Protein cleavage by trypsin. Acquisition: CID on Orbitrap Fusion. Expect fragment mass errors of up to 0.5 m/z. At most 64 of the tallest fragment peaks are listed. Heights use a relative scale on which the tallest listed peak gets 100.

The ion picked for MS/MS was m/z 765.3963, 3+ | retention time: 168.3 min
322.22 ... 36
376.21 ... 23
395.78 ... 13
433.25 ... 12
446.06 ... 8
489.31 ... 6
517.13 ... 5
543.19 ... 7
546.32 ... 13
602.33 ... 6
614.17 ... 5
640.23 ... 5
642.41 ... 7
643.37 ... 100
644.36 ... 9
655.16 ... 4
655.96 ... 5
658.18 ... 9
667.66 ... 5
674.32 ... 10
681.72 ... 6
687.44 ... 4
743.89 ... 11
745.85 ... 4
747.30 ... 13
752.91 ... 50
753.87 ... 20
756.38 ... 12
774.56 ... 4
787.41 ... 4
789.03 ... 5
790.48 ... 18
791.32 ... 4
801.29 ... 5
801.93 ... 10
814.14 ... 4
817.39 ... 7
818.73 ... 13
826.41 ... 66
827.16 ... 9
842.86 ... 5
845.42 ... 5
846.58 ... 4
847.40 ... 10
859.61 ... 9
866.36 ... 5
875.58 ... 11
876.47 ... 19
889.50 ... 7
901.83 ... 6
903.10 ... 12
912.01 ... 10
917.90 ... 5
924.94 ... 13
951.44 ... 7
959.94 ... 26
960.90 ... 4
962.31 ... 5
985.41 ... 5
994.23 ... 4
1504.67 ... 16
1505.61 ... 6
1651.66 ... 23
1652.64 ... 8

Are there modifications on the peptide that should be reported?
Yes, it bears a TMT 6/10/11-plex tag on K19.

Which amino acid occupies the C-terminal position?
K, lysine.

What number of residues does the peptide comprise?
It contains 19 residues.

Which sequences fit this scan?
AAESLADPTEYENLFPGLK(tmt)
ID confidence: firm

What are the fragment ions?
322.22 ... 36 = y4++
376.21 ... 23 = y1
395.78 ... 13 = y5++
433.25 ... 12 = n/a
446.06 ... 8 = n/a
489.31 ... 6 = y2
517.13 ... 5 = n/a
543.19 ... 7 = b6
546.32 ... 13 = y3
602.33 ... 6 = n/a
614.17 ... 5 = n/a
640.23 ... 5 = b7-H2O
642.41 ... 7 = n/a
643.37 ... 100 = y4
644.36 ... 9 = y4 isotope
655.16 ... 4 = n/a
655.96 ... 5 = n/a
658.18 ... 9 = b7
667.66 ... 5 = n/a
674.32 ... 10 = n/a
681.72 ... 6 = n/a
687.44 ... 4 = b13-H2O++
743.89 ... 11 = b14-H2O++
745.85 ... 4 = n/a
747.30 ... 13 = n/a
752.91 ... 50 = b14++
753.87 ... 20 = n/a
756.38 ... 12 = n/a
774.56 ... 4 = n/a
787.41 ... 4 = n/a
789.03 ... 5 = n/a
790.48 ... 18 = y5
791.32 ... 4 = y5 isotope
801.29 ... 5 = n/a
801.93 ... 10 = n/a
814.14 ... 4 = n/a
817.39 ... 7 = b15-H2O++
818.73 ... 13 = y12++
826.41 ... 66 = b15++
827.16 ... 9 = n/a
842.86 ... 5 = n/a
845.42 ... 5 = n/a
846.58 ... 4 = n/a
847.40 ... 10 = n/a
859.61 ... 9 = n/a
866.36 ... 5 = n/a
875.58 ... 11 = n/a
876.47 ... 19 = y13++
889.50 ... 7 = n/a
901.83 ... 6 = n/a
903.10 ... 12 = y14-H2O++ or b17++
912.01 ... 10 = y14++
917.90 ... 5 = n/a
924.94 ... 13 = n/a
951.44 ... 7 = n/a
959.94 ... 26 = n/a
960.90 ... 4 = n/a
962.31 ... 5 = n/a
985.41 ... 5 = b10
994.23 ... 4 = n/a
1504.67 ... 16 = b14
1505.61 ... 6 = b14 isotope
1651.66 ... 23 = b15
1652.64 ... 8 = b15 isotope

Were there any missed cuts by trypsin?
Missed sites: 0.

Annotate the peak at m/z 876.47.
The ion at m/z 876.47 is y13++, corresponding to the last 13 residues (DPTEYENLFPGLK), charge 2+.